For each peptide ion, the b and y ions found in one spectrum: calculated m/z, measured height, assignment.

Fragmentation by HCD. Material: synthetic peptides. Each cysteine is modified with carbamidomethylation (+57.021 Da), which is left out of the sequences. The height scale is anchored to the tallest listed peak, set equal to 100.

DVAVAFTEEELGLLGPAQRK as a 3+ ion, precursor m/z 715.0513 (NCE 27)
215.103 37 b2
286.140 53 b3
385.208 15 b4
431.272 1 y3
456.245 6 b5
599.362 6 y5
603.314 1 b6
655.875 4 y12^2
656.384 19 y6
720.396 7 y13^2
769.468 8 y7
770.920 22 y14^2
844.454 46 y15^2
879.973 100 y16^2
882.552 2 y8
929.507 34 y17^2
939.573 10 y9
965.026 55 y18^2
1014.560 2 y19^2
1052.657 4 y10
1181.700 2 y11
1310.743 2 y12
1439.785 1 y13
1540.833 1 y14

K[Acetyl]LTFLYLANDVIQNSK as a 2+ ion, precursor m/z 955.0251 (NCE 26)
147.113 1 y1
234.145 8 y2
284.197 38 b2
348.188 18 y3
385.245 38 b3
476.246 27 y4
532.313 20 b4
589.330 24 y5
645.397 21 b5
688.399 10 y6
803.426 10 y7
808.460 18 b6
917.469 40 y8
921.544 11 b7
988.506 72 y9
992.582 7 b8
1101.590 69 y10
1221.651 2 b10
1264.653 100 y11
1320.720 5 b11
1377.737 39 y12
1524.806 26 y13
1625.853 34 y14

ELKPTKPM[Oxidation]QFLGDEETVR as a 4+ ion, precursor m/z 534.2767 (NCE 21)
175.119 18 y1
188.121 5 y3^2
243.134 3 b2
252.642 6 y4^2
274.187 21 y2
317.164 11 y5^2
371.229 6 b3
374.677 13 y6^2
375.235 100 y3
403.188 6 y7^2
406.218 4 b10^3
443.913 4 b11^3
462.920 3 b12^3
501.262 5 b13^3
504.278 82 y4
535.289 19 b9^2
569.329 2 b5
587.291 1 b15^3
597.293 5 y10^2
608.823 76 b10^2
620.973 3 b16^3
633.320 28 y5
665.365 43 b11^2
693.876 39 b12^2
697.424 1 b6
748.347 10 y6
751.390 96 b13^2
805.369 31 y7
815.911 41 b14^2
880.432 6 b15^2

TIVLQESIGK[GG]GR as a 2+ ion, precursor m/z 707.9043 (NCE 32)
175.119 6 y1
215.139 98 b2
232.140 15 y2
314.207 61 b3
427.292 7 b4
474.278 8 y3
494.762 3 y8^2
531.300 52 y4
551.304 5 y9^2
600.838 4 y10^2
644.384 21 y5
684.393 3 b6
731.416 64 y6
860.458 88 y7
988.517 100 y8
1101.601 89 y9
1183.668 6 b10
1200.670 50 y10

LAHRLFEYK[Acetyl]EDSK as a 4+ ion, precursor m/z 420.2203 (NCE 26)
147.113 44 y1
185.128 16 b2
234.145 99 y2
322.187 7 b3
349.172 50 y3
369.724 24 b6^2
434.245 100 b7^2
478.214 76 y4
478.288 8 b4
515.777 75 b8^2
591.373 7 b5
600.830 20 b9^2
648.320 7 y5
738.441 21 b6
867.484 57 b7
1030.547 8 b8

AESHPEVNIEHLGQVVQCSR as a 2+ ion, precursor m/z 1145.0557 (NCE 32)
175.119 4 y1
262.151 3 y2
422.182 7 y3
425.178 39 b4
522.231 2 b5
550.240 12 y4
592.304 1 y10^2
649.309 12 y5
651.273 14 b6
748.377 7 y6
750.342 14 b7
819.923 3 y14^2
820.905 1 b15^2
864.385 12 b8
876.436 5 y7
884.444 3 y15^2
932.970 67 y16^2
933.457 100 y8
934.469 9 b17^2
977.469 10 b9
1001.500 10 y17^2
1045.016 22 y18^2
1046.541 21 y9
1106.511 13 b10
1109.537 2 y19^2
1183.600 30 y10
1243.570 10 b11
1312.643 24 y11
1356.654 8 b12
1413.676 2 b13
1425.727 8 y12
1539.770 23 y13
1541.734 2 b14
1638.838 9 y14
1640.803 3 b15
1739.871 2 b16
1767.881 3 y15
1864.933 34 y16

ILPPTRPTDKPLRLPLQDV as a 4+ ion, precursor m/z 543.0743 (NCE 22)
227.175 14 b2
233.113 3 y2
616.023 3 y16^3
648.374 100 y17^3
686.069 2 y18^3

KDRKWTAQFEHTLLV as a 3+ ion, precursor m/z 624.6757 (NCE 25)
118.086 12 y1
231.170 56 y2
244.129 2 b2
344.254 2 y3
357.706 4 b5^2
408.230 4 b6^2
443.748 8 b7^2
507.778 8 b8^2
581.312 2 b9^2
645.833 4 b10^2
714.363 23 b11^2
764.886 42 b12^2
814.949 4 y13^2
821.428 100 b13^2
858.472 2 y7
872.462 2 y14^2
877.970 42 b14^2
1057.568 2 y9

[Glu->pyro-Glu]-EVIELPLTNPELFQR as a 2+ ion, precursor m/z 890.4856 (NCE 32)
175.119 4 y1
303.178 3 y2
324.192 41 b3
450.246 6 y3
453.234 37 b4
563.330 5 y4
566.318 5 b5
607.830 13 y10^2
663.371 1 b6
664.372 3 y11^2
789.425 28 y6
903.468 14 y7
1004.516 18 y8
1117.600 6 y9
1214.653 100 y10
1327.737 4 y11
1456.779 1 y12

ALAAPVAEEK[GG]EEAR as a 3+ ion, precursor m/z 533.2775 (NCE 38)
175.119 12 y1
185.128 53 b2
246.156 11 y2
256.166 26 b3
327.203 2 b4
375.199 11 y3
438.215 1 y6^2
504.241 19 y4
538.254 6 y8^2
587.789 3 y9^2
636.315 24 y10^2
671.833 2 y11^2
746.379 21 y5
875.422 25 y6
1004.464 37 y7
1075.501 100 y8
1174.570 28 y9
1271.623 9 y10